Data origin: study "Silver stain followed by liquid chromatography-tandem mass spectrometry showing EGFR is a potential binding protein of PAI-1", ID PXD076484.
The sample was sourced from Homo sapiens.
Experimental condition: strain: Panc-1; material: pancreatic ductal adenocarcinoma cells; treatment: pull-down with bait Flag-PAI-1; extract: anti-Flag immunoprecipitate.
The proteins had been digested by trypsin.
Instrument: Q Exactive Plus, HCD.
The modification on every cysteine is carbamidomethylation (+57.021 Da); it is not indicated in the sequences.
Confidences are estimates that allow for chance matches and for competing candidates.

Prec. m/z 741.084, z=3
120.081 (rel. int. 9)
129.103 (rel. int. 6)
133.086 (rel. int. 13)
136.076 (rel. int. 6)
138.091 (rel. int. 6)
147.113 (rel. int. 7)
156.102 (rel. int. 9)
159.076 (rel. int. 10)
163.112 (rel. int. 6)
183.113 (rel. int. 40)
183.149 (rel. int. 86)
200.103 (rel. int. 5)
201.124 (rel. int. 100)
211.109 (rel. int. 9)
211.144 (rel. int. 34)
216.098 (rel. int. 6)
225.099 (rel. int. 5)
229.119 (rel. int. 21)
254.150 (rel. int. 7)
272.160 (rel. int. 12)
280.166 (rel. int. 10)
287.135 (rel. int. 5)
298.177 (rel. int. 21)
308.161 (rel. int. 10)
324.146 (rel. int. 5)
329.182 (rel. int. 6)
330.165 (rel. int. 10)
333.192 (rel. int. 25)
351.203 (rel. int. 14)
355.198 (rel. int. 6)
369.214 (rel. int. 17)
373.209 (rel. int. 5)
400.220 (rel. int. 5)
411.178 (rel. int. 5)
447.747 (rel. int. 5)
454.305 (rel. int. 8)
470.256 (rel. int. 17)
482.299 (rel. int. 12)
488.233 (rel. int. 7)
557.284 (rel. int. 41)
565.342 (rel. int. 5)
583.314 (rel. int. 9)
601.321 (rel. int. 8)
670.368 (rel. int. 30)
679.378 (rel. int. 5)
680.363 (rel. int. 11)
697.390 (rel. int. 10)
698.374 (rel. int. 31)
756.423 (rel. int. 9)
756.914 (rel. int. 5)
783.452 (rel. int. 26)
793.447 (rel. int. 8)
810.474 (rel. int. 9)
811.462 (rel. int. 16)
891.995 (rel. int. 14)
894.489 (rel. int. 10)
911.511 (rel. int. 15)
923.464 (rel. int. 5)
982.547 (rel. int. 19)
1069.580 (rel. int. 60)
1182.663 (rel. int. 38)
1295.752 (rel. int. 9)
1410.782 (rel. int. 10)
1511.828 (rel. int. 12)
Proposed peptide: EVPLSALTN(deam)ILSAQLISHWK
Match confidence: high
Mods: deamidation on N9 | Calculated monoisotopic mass: 2220.2154 Da | Explained intensity: 76% | Cleavages seen: 15 of 19 | From protein: Plasminogen activator inhibitor 1 (SERPINE1, P05121) | Protein's organism: Homo sapiens | Precursor neutral mass: 2220.230 Da
Peak annotations:
y1+: 147.113
y2+: 333.192
y3+: 470.256
y4+: 557.284
y5+: 670.368
y6+: 783.452
y7+: 911.511
y8+: 982.547
y9+: 1069.580
y10+: 1182.663
y11+: 1295.752
y12+: 1410.782
y13+: 1511.828
y13++: 756.423
y16++: 891.995
b2+: 229.119
b8+: 811.462
y1-H2O+: 129.103
y7-NH3+: 894.489
y7-NH3++: 447.747
b2-H2O+: 211.109
b3-H2O+: 308.161
b8-H2O+: 793.447
a2+: 201.124
a3+: 298.177
internal SA: 159.076
internal PL-CO: 183.149
internal AQ: 200.103
internal PL: 211.144
internal SH: 225.099
internal LSA-H2O: 254.150
internal LSA: 272.160
internal SAQ: 287.135
internal HW: 324.146
internal LTN(deam): 330.165
internal PLSA: 369.214
internal SALT: 373.209
internal LSAQ: 400.220
internal SHW: 411.178
internal PLSAL: 482.299